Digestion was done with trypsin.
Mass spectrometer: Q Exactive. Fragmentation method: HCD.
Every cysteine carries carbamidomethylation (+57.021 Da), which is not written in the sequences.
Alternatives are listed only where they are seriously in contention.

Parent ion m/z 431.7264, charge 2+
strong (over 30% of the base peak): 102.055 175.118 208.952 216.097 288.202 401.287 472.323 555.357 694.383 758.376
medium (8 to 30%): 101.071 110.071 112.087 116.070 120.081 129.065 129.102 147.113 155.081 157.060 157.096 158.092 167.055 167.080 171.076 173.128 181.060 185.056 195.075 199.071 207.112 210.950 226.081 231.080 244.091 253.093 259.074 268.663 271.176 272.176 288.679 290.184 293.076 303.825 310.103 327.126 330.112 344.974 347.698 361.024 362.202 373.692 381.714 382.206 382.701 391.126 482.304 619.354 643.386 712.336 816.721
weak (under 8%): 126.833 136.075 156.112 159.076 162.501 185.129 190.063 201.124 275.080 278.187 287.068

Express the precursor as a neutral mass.
Computed: 861.438 Da. Method: (m/z − 1.00728) × 2.

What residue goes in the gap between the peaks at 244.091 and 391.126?
The gap amounts to 147.035; the matching residue is methionine (M) with oxidation at residue mass 147.035.

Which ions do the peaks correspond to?
175.12 [y1]; 288.20 [y2]; 401.29 [y3]; 472.32 [y4]; 619.35 [y5]; 244.09 [b2]; 391.13 [b3]; 158.09 [y1-NH3]; 271.18 [y2-NH3]; 555.36 [y5-CH4SO]; 226.08 [b2-H2O]; 216.10 [a2]; 102.06 [Imm-E]; 112.09 [Imm-R-NH3]

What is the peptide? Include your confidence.
1. NEM[Oxidation]ALLR, probability 98%

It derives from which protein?
Ubiquinol--cytochrome-c reductase subunit (DASC09_014160, A0AAV5QHD9, Saccharomycopsis crataegensis), residues 435 to 441.